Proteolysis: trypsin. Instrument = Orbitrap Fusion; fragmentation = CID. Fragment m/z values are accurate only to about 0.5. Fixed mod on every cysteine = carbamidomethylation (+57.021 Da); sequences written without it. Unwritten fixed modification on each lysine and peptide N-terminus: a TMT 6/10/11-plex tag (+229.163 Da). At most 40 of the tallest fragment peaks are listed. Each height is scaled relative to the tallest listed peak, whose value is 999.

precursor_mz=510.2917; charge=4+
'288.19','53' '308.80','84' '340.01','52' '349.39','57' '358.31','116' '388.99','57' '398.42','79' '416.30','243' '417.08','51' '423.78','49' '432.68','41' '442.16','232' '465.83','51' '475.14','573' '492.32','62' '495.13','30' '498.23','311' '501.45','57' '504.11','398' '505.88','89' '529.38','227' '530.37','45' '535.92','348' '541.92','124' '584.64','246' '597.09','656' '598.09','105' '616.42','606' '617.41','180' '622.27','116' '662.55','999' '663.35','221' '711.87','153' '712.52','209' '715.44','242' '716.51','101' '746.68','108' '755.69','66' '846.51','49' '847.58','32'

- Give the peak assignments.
  288.19: y(2) +LR
416.30: y(3) +Q
529.38: y(4) +L
616.42: y(5) +S
308.80: y(5)²⁺
715.44: y(6) +V
358.31: y(6)²⁺
846.51: y(7) +M
423.78: y(7)²⁺
597.09: b(8)²⁺
662.55: b(9)²⁺ +M
442.16: b(9)³⁺
711.87: b(10)²⁺ +V
755.69: b(11)²⁺ +S
504.11: b(11)³⁺
541.92: b(12)³⁺ +L
584.64: b(13)³⁺ +Q
622.27: b(14)³⁺ +L
746.68: b(11)-H2O²⁺
475.14: b(10)³⁺ or b(6)²⁺
505.88: precursor-H2O⁴⁺
530.37: y(4) 13C
617.41: y(5) 13C
716.51: y(6) 13C
847.58: y(7) 13C

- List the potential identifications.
  ARPHAWPFMVSLQLR, firm

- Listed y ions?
  y2, y3, y4, y5, y6 and y7.